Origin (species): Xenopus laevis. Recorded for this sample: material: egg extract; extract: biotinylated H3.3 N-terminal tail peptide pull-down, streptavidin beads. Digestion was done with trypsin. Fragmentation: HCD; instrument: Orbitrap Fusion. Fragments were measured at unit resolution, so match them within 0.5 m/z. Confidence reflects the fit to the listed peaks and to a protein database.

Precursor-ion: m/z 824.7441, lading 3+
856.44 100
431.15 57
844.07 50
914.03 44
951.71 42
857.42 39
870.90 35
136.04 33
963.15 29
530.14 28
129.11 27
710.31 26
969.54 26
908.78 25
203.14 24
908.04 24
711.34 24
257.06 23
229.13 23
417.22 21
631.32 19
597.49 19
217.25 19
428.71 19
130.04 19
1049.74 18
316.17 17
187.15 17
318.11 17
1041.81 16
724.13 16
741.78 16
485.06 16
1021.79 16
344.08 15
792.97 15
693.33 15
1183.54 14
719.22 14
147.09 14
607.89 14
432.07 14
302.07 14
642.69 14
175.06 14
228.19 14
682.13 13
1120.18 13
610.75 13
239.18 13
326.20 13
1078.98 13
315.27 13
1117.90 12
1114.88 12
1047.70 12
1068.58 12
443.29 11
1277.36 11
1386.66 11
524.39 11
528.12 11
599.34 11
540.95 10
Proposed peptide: SDLDVQQWDSDDVIPKEELLK (confident)
Chemical formula: C108H170N26O40
Mass error: +1.5 ppm
Cleavages seen: 14 of 20
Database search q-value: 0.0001
Neutral mass: 2471.210 Da
Stretches of unproven order: S1-D2, W8-D9, S10-D11, P15-K16
Matched peaks: 147.09 [y1 +K]; 187.15 [y3++ +LL]; 631.32 [y5 +EE]; 856.44 [y7 +PK]; 428.71 [y7++]; 969.54 [y8 +I]; 1068.58 [y9 +V]; 1183.54 [y10 +D]; 693.33 [y12++ +SD]; 844.07 [y14++ +WD]; 908.04 [y15++ +Q]; 1021.79 [y17++ +VQ]; 1078.98 [y18++ +D]; 203.14 [b2 +SD]; 431.15 [b4 +LD]; 530.14 [b5 +V]; 129.11 [y1-H2O]; 175.06 [a2]; 316.17 [b3 or y5++]; 432.07 [b4 M+1]